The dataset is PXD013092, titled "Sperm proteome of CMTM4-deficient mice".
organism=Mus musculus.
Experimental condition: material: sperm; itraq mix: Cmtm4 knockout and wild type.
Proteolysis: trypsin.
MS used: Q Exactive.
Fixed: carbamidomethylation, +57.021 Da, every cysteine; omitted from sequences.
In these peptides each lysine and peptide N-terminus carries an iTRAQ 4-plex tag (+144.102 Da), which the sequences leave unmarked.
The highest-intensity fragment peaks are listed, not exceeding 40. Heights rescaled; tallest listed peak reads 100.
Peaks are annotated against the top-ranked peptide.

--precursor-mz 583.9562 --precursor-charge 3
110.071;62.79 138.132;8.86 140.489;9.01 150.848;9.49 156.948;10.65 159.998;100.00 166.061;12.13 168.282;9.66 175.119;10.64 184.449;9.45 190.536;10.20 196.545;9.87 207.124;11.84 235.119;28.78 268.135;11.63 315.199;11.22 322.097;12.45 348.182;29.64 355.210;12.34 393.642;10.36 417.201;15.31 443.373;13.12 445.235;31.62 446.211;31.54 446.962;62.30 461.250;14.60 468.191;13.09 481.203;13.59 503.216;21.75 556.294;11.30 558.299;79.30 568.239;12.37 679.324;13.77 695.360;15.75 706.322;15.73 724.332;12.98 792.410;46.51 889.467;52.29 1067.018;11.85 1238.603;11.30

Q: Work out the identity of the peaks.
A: 175.12 is y1 +R, 461.25 is y4 +QAS, 558.30 is y5 +P, 695.36 is y6 +H, 348.18 is y6 2+, 792.41 is y7 +P, 889.47 is y8 +P, 445.24 is y8 2+, 724.33 is b5, 706.32 is b5-H2O, 207.12 is int. HP-CO, 235.12 is int. HP, 110.07 is imm. H

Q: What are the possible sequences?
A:
1. MHSHSHPPHPQASR | 0.99

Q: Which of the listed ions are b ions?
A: b5.